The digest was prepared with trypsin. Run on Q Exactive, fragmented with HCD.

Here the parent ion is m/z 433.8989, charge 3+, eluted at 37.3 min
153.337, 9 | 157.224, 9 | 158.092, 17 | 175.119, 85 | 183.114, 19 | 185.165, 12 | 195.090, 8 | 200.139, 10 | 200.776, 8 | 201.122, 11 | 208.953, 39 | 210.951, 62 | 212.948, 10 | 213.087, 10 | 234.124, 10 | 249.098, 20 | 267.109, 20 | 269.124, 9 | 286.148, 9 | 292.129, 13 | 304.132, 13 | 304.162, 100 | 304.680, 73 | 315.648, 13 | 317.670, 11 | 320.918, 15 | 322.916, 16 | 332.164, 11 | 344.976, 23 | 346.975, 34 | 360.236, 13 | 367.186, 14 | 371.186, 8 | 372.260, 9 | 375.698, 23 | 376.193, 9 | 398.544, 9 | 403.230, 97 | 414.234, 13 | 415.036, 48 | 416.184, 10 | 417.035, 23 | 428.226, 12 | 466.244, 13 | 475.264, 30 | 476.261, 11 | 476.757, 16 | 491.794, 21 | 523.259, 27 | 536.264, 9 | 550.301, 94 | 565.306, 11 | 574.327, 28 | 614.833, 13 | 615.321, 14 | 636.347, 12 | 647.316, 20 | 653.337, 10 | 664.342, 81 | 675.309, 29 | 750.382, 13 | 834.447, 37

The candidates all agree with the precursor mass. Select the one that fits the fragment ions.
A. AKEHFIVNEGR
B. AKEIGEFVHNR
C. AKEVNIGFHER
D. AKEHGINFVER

The peptide is AKEHGINFVER (D).

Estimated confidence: high
Assigned peaks: 158.092 = y1-NH3, 175.119 = y1, 183.114 = b2-NH3, 195.090 = int(HG), 200.139 = b2, 249.098 = int(EH-H2O), 267.109 = int(EH), 286.148 = y2-H2O, 304.162 = y2, 367.186 = b7-NH3++, 375.698 = b7++, 403.230 = y3, 428.226 = parent-NH3+++, 466.244 = b4, 523.259 = b5, 550.301 = y4, 636.347 = b6, 647.316 = y5-NH3, 664.342 = y5, 834.447 = y7